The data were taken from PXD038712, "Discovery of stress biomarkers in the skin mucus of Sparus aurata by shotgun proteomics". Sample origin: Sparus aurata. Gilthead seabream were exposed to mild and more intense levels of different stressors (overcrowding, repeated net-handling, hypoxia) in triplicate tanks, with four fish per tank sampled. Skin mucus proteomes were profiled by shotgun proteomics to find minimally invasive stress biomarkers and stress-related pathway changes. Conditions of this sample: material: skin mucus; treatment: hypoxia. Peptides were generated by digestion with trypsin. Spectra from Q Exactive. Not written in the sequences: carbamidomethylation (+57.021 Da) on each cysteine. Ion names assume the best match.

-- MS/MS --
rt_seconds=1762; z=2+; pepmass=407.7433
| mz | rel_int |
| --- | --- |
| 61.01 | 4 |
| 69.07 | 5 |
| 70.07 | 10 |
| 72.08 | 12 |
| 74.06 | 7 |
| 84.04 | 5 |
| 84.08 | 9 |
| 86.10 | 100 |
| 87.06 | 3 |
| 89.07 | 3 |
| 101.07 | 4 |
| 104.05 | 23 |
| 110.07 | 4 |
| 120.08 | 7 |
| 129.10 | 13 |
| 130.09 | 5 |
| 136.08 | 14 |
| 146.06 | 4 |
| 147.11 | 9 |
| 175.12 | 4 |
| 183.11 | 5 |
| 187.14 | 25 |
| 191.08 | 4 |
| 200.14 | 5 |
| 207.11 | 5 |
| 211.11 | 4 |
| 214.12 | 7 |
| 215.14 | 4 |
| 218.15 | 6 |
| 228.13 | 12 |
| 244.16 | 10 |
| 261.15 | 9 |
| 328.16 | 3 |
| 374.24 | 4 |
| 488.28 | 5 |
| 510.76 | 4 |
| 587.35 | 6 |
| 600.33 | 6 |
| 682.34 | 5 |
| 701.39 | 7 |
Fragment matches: 147.11: y1 +K, 261.15: y2 +N, 374.24: y3 +I, 488.28: y4 +N, 129.10: y1-18, 130.09: y1-17, 70.07: Imm-P, 74.06: Imm-T, 84.08: Imm-K-17, 86.10: Imm-L/I, 87.06: Imm-N
Possible sequences:
* KPTNINK, 45%
* VNLNNIK, 30%
* VNVQLNK, 15%